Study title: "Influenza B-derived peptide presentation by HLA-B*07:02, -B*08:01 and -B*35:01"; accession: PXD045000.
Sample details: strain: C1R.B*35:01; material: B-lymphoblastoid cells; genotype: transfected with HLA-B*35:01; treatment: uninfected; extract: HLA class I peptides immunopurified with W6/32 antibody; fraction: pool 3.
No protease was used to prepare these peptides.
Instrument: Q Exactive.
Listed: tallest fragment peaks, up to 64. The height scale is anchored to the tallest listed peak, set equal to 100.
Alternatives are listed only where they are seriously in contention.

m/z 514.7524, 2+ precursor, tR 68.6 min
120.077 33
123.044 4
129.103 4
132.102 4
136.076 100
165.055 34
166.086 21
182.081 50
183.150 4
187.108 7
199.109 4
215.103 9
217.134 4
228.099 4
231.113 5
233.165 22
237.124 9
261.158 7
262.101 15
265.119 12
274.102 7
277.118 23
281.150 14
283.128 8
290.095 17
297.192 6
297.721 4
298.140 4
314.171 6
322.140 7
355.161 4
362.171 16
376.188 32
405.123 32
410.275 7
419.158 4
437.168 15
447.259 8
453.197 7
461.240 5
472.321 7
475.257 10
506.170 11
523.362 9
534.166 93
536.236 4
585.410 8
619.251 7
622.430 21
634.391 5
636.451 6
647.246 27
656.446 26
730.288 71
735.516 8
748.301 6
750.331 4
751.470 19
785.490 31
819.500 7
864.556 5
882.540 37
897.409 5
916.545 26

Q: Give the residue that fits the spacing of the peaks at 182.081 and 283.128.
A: A difference of 101.047 is observed; it matches threonine (T), residue mass 101.048.

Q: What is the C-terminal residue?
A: Tyrosine, written Y.

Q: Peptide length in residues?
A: It has 9 residues.

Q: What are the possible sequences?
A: IFDVVDGTY (99%)

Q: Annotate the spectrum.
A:
136.076 → immonium Y
182.081 → y1
233.165 → a2
261.158 → b2
265.119 → y2-H2O
274.102 → int. DGT
283.128 → y2
314.171 → int. DVV
322.140 → y3-H2O
362.171 → int. FDV
376.188 → b3
437.168 → y4-H2O
447.259 → a4
461.240 → int. FDVV
475.257 → b4
536.236 → y5-H2O
750.331 → y7-H2O
897.409 → y8-H2O
Probable co-eluting peptide: LPAKILVEF (2+, m/z 515.32): y1 166.086, b4 410.275, b5 523.362, b7 735.516, y7 819.500, b8 864.556, y8 916.545